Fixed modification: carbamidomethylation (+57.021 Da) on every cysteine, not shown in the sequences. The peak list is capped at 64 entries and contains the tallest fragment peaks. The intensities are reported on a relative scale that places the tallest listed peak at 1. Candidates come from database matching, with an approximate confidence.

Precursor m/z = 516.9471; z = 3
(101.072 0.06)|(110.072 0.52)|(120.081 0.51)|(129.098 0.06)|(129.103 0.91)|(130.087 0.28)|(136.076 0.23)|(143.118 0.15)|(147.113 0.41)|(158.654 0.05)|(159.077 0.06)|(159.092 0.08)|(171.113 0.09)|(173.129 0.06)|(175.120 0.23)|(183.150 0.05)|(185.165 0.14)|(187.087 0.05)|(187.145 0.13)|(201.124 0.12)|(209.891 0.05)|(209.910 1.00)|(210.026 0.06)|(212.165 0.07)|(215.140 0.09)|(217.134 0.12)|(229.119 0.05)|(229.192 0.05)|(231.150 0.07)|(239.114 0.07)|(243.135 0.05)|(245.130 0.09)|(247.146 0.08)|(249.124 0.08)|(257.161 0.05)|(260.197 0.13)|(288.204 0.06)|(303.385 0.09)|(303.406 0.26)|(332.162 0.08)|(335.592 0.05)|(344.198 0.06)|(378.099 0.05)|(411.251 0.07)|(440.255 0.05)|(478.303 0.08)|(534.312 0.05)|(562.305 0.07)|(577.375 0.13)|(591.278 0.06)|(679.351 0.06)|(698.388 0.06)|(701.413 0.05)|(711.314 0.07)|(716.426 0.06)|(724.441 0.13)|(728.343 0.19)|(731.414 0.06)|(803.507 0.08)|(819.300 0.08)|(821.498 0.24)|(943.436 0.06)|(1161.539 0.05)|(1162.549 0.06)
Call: KFEADHPFVFAIK
ID confidence: almost certain
Modified residues: none | Calculated monoisotopic mass: 1547.8136 Da | Precursor error: +3.8 ppm | Intensity explained: 44% | Backbone bonds with an ion: 7 of 12 | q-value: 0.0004 | Taxon: Drosophila melanogaster
Peak assignments:
mz,ion
129.10,y1-H2O
110.07,imm(H)
120.08,imm(F)
147.11,y1
130.09,y1-NH3
821.50,y7
728.34,b6
724.44,y6
577.38,y5
260.20,y2
478.30,y4
411.25,y7++
711.31,b6-NH3
562.31,internal-PFVFA
344.20,internal-PFV
591.28,b5

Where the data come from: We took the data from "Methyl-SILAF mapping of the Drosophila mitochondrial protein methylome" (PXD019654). The biological source of the sample is Drosophila melanogaster. Protease: trypsin. Fragmentation = HCD.